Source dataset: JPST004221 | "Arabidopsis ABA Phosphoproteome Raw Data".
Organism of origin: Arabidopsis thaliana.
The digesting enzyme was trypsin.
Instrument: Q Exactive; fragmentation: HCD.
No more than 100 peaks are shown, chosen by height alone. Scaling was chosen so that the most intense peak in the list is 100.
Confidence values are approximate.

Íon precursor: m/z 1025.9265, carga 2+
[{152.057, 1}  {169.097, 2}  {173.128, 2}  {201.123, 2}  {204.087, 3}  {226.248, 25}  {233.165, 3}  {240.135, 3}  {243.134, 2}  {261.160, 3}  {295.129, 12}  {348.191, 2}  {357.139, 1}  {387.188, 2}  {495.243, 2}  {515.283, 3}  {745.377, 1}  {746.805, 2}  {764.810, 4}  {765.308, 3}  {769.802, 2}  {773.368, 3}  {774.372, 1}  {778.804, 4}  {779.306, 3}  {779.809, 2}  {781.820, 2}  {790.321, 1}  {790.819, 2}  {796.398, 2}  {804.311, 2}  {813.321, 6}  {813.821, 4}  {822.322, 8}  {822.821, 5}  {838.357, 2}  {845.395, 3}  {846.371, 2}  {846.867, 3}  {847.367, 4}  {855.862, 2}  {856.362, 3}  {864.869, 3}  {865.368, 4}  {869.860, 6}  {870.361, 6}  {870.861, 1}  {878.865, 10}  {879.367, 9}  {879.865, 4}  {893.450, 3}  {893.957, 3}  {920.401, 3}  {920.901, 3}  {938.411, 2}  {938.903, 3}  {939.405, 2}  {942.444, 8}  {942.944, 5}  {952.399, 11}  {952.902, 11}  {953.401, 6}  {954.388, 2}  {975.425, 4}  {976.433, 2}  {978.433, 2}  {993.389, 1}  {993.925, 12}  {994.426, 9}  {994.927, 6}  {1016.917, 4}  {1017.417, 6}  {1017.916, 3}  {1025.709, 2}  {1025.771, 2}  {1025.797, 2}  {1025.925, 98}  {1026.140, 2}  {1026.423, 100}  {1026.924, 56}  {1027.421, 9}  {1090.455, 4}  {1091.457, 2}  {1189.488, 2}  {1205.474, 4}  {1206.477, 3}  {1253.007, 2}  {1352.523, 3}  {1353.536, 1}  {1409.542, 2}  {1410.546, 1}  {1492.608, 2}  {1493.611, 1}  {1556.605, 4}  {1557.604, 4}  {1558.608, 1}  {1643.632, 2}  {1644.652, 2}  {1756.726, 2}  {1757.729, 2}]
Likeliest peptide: KEEKEESDDDM[Oxidation]GFSLFE (99%)
Formula: C86H127N19O37S
Theoretical neutral mass: 2049.8361 Da
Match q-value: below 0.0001
Neutral mass: 2049.838 Da
Residues the ladder does not order: K1-E3, S7-D8
Marked peaks:
295.129,y(2)
495.243,y(4)
846.371,y(7)
387.188,b(3)
515.283,b(4)
773.368,b(6)
975.425,b(8)
1090.455,b(9)
1205.474,b(10)
1352.523,b(11)
1409.542,b(12)
1556.605,b(13)
778.804,b(13)^2+
1643.632,b(14)
822.322,b(14)^2+
1756.726,b(15)
878.865,b(15)^2+
952.399,b(16)^2+
240.135,b(2)-H2O
1492.608,b(13)-CH4SO
769.802,b(13)-H2O^2+
813.321,b(14)-H2O^2+
869.860,b(15)-H2O^2+
745.377,a(6)
993.925,precursor-CH4SO^2+
1016.917,precursor-H2O^2+
1017.417,precursor-NH3^2+
1025.925,precursor^2+
173.128,internal-SL-CO
201.123,internal-SL
233.165,internal-LF-CO
261.160,internal-LF
348.191,internal-FSL
774.372,b(6) isotope
779.306,b(13)^2+ isotope
779.809,b(13)^2+ 2nd isotope
813.821,b(14)-H2O^2+ isotope
822.821,b(14)^2+ isotope
870.361,b(15)-H2O^2+ isotope
870.861,b(15)-H2O^2+ 2nd isotope
879.367,b(15)^2+ isotope
879.865,b(15)^2+ 2nd isotope
952.902,b(16)^2+ isotope
953.401,b(16)^2+ 2nd isotope
976.433,b(8) isotope
994.426,precursor-CH4SO^2+ isotope
994.927,precursor-CH4SO^2+ 2nd isotope
1017.916,precursor-NH3^2+ isotope
1026.423,precursor^2+ isotope
1026.924,precursor^2+ 2nd isotope
1027.421,precursor^2+ 3rd isotope
1091.457,b(9) isotope
1206.477,b(10) isotope
1353.536,b(11) isotope
1410.546,b(12) isotope
1493.611,b(13)-CH4SO isotope
1557.604,b(13) isotope
1558.608,b(13) 2nd isotope
1757.729,b(15) isotope